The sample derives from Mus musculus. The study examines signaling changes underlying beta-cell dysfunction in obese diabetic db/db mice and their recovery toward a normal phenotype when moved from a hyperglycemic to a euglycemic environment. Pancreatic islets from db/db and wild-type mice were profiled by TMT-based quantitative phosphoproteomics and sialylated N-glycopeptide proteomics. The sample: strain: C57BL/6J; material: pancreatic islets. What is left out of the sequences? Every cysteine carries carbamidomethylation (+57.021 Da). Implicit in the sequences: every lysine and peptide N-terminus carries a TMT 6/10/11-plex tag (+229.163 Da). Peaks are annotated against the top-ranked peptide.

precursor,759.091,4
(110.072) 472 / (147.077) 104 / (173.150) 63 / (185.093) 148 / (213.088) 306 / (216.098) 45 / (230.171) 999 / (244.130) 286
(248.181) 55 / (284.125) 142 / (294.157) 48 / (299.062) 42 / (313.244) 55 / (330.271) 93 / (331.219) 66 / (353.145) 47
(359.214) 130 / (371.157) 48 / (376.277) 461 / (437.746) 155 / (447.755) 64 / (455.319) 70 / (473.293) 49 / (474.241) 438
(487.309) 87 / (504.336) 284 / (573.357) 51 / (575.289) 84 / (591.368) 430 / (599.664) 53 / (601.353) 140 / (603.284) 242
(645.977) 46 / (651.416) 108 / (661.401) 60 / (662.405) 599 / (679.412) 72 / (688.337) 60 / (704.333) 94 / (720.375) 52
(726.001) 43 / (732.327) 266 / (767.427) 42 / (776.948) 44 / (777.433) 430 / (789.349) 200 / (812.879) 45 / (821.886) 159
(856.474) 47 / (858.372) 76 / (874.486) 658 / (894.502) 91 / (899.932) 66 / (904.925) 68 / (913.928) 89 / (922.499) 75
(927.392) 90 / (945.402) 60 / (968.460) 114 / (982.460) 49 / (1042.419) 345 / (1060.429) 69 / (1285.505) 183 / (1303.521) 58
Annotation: 376.28 [y(1)], 504.34 [y(2)], 591.37 [y(3)], 662.41 [y(4)], 777.43 [y(5)], 874.49 [y(6)], 437.75 [y(6)^2+], 359.21 [b(1)], 474.24 [b(2)], 603.28 [b(3)], 732.33 [b(4)], 789.35 [b(5)], 487.31 [y(2)-NH3], 573.36 [y(3)-H2O], 856.47 [y(6)-H2O], 858.37 [b(6)-H3PO4], 945.40 [b(7)-H3PO4], 1060.43 [b(8)-H3PO4], 1303.52 [b(11)-H3PO4], 331.22 [a(1)], 575.29 [a(3)], 704.33 [a(4)], 185.09 [internal-PD-CO], 213.09 [internal-PD], 216.10 [internal-SQ], 284.13 [internal-PDA], 371.16 [internal-PDAS], 455.32 [internal-KP], 473.29 [internal-DK], 601.35 [internal-GADK], 110.07 [immonium H], 230.17 [intact tag]
Matches: {"EDEEGS(ph)SDGADKPS(ph)HPDASQK": "weak", "EDEEGSS(ph)DGADKPS(ph)HPDASQK": "weak"}
Source protein: Protein transport protein Sec16B (Sec16b, Q91XT4); Position in protein: 869-889; Organism: Mus musculus; Observed mass: 3032.335 Da